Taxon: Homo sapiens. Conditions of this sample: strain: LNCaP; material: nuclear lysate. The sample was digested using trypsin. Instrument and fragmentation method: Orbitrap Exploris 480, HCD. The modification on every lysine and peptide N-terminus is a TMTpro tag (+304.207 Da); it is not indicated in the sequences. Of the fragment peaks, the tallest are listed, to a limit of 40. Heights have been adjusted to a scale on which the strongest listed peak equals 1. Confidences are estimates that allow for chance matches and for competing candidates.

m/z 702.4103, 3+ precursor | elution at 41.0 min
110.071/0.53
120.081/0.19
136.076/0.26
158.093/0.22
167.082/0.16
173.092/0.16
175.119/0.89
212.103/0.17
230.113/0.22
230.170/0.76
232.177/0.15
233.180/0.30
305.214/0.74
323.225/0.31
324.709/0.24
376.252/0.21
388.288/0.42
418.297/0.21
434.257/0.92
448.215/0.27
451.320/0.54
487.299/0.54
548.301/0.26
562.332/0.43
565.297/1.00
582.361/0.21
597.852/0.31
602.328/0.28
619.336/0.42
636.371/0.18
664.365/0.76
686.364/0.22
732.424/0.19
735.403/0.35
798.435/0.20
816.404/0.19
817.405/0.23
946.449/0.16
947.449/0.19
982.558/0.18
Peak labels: [(451.320, "y1"), (582.361, "y2"), (798.435, "y4"), (982.558, "y6"), (376.252, "b1"), (562.332, "b5++"), (597.852, "b6++"), (305.214, "whole tag")]
Likeliest peptide: AKAEDALSEMK
Match confidence: very likely, 90%
Molecular formula: C73[13C]21H160N16[15N]6O28S; Monoisotopic mass: 2104.2020 Da; Matched intensity: 20%; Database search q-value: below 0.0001; Species: Homo sapiens; Precursor neutral mass: 2104.209 Da